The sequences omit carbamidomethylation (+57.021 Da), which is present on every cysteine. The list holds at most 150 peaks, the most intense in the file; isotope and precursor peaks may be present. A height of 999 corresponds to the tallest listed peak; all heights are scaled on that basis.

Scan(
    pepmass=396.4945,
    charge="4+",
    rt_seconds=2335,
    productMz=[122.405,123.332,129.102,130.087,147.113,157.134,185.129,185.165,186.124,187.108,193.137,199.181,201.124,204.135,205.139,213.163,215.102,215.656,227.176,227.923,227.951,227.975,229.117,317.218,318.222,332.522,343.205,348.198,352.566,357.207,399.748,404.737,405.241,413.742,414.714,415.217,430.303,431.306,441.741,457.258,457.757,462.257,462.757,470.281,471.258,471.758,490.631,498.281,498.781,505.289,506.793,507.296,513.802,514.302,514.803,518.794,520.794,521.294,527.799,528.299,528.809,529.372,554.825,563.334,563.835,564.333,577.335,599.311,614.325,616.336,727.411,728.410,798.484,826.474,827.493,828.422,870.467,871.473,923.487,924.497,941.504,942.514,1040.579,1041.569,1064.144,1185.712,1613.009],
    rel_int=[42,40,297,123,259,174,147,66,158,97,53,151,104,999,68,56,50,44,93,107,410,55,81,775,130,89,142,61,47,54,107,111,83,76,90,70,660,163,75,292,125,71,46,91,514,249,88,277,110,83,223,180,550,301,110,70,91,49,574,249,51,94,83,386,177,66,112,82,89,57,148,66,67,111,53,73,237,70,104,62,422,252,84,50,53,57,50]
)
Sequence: LAEREKVDLVLLGK
Confidence: very strong, 99%
Mods: none; Calculated monoisotopic mass: 1581.9454 Da; Mass error: +2.2 ppm; Share of listed intensity explained: 59%; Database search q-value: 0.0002; Order not fixed by the main ion series: E3-E5
Interpreted peaks: y1 (147.113) | y2 (204.135) | y3 (317.218) | y4 (430.303) | y4 2+ (215.656) | y5 (529.372) | y13 3+ (490.631) | b2 (185.129) | b5 (599.311) | b6 (727.411) | b7 (826.474) | b7 2+ (413.742) | b8 (941.504) | b8 2+ (471.258) | b9 2+ (527.799) | b10 2+ (577.335) | y1-H2O (129.102) | y1-NH3 (130.087) | y2-H2O (186.124) | y2-NH3 (187.108) | b7-H2O 2+ (404.737) | b8-H2O (923.487) | b8-H2O 2+ (462.257) | b9-H2O 2+ (518.794) | a2 (157.134) | a7 (798.484) | internal LL-CO (199.181) | internal DL-CO (201.124) | internal VD (215.102) | internal LL (227.176) | internal DL (229.117) | y2 isotope (205.139) | y3 isotope (318.222) | b7-H2O 2+ isotope (405.241) | y4 isotope (431.306) | b8-H2O 2+ isotope (462.757) | b8 2+ isotope (471.758) | b9 2+ isotope (528.299) | b6 isotope (728.410) | b8-H2O isotope (924.497) | b8 isotope (942.514)

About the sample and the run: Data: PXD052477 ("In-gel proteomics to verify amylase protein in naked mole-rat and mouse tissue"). Organisms in this study: Mus musculus and Heterocephalus glaber. Proteins were cut into peptides with trypsin. Spectra from Orbitrap Exploris 480, fragmentation method HCD.